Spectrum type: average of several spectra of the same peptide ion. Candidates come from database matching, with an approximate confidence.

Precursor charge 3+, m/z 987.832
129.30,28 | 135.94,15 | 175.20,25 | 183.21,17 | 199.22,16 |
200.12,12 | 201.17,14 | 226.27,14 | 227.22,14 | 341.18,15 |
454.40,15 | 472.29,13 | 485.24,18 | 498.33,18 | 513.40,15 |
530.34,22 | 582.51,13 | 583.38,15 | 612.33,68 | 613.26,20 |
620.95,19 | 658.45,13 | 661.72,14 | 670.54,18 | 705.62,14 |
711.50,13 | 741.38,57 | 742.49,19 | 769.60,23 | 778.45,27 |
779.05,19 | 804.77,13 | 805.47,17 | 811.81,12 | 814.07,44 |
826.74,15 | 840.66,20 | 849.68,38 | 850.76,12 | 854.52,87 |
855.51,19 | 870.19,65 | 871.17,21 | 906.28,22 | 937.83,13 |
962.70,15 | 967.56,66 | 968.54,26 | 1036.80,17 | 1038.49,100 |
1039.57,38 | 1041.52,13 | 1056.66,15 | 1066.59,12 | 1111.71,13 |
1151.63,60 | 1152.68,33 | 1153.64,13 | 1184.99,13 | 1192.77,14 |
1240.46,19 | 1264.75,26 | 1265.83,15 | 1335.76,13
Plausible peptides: {"QAC[+57.0215]GIKPEQVEVTDAALLALIENYC[+57.0215]R": "confident"}
Modifications: carbamidomethylation on C3 and carbamidomethylation on C25
Formula: C127H209N35O42S2
Theoretical neutral mass: 2960.4736 Da
Intensity explained: 59%
Bonds covered: 15 of 25
Identified fragments:
175.20  y1
183.21  b2-NH3
498.33  y3
530.34  b5
612.33  y4
613.26  y4 isotope
620.95  b11++
658.45  b6
670.54  b12++
741.38  y5
742.49  y5 isotope
769.60  b14-H2O++
778.45  b14++
811.81  y21+++ or y14++
814.07  b15++
840.66  b16-H2O++
849.68  b16++
854.52  y6
855.51  y6 isotope
906.28  b17++
962.70  b18++
967.56  y7
968.54  y7 isotope
1038.49  y8
1151.63  y9
1264.75  y10
1265.83  y10 isotope
1335.76  y11

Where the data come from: The sample comes from Zea mays. For these spectra the fragmentation method was HCD. MS2 resolution: low (0.5 m/z tolerance).